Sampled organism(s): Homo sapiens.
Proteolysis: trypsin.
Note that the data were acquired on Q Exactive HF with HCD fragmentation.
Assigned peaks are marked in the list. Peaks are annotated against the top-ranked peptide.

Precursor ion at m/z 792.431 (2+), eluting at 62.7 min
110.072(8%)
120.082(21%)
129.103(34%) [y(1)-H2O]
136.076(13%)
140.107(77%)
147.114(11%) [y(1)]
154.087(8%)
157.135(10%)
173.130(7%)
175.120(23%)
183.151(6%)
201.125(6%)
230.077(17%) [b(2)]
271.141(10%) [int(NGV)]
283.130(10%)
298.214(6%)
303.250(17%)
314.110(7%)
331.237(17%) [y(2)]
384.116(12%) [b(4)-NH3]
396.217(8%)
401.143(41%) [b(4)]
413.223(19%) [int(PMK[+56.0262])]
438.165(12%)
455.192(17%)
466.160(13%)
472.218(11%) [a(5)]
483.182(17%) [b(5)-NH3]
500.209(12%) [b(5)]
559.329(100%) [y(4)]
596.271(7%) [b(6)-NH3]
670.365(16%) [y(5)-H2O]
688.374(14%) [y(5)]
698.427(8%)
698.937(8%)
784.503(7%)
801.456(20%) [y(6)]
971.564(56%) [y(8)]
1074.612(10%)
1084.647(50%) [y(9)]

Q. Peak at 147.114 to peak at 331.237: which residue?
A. The observed gap, 184.123, agrees with the residue mass of lysine (K) with propionylation, 184.121.

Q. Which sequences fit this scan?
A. DNNGVIGLLEPMK[+56.0262]K
Conf.: 90%

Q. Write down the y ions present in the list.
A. y1, y2, y4, y5, y6, y8 and y9.

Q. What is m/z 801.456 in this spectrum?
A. The annotation at m/z 801.456 is y(6), which stands for the last 6 residues (LEPMKK), charge 1+.

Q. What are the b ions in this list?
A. b2, b4 and b5.